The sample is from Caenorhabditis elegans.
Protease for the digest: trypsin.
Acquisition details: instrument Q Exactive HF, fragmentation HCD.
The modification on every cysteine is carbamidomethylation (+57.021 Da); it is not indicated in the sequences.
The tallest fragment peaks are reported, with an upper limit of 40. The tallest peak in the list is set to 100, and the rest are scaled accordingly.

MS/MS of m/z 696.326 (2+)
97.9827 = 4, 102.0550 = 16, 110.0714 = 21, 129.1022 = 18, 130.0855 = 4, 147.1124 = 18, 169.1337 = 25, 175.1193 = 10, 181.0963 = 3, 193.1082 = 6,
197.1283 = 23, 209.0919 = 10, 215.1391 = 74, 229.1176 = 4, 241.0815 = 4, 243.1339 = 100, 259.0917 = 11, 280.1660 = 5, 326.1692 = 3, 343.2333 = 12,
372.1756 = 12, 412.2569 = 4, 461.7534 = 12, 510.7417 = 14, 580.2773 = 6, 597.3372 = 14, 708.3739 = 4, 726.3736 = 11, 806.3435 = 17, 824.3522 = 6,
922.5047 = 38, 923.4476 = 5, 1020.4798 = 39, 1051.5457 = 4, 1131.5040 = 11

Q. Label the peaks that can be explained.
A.
| m/z | ion |
|---|---|
| 243.1339 | b2 |
| 215.1391 | a2 |
| 1020.4798 | y9 |
| 922.5047 | y9-H3PO4 |
| 169.1337 | internal PV-CO |
| 197.1283 | internal PV |
| 147.1124 | y1 |
| 129.1022 | y1-H2O |
| 806.3435 | y7-H2O |
| 102.0550 | imm(E) |
| 510.7417 | y9++ |
| 597.3372 | y6-H3PO4 |
| 461.7534 | y9-H3PO4++ |
| 343.2333 | y3 |
| 372.1756 | b3 |
| 726.3736 | y7-H3PO4 |
| 259.0917 | internal EE |
| 1131.5040 | y10-H2O |
| 824.3522 | y7 |
| 412.2569 | y4-H3PO4 |
| 1051.5457 | y10-H3PO4 |
| 229.1176 | internal VE |
| 241.0815 | internal EE-H2O |
| 130.0855 | y1-NH3 |
| 326.1692 | internal EPV |

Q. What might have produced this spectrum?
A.
  LEEPVEGQS[Phospho]PVK: high, 99%

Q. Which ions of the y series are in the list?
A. y1, y3, y7 and y9.

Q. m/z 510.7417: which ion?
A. m/z 510.7417 is due to y9++, that is, the last 9 residues (PVEGQSPVK), charge 2+.

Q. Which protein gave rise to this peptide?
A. Nucleosome-remodeling factor subunit NURF301-like (nurf-1, Q6BER5), residues 546 to 557.

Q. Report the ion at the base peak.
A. m/z 243.1339: b2, the first 2 residues (LE), charge 1+.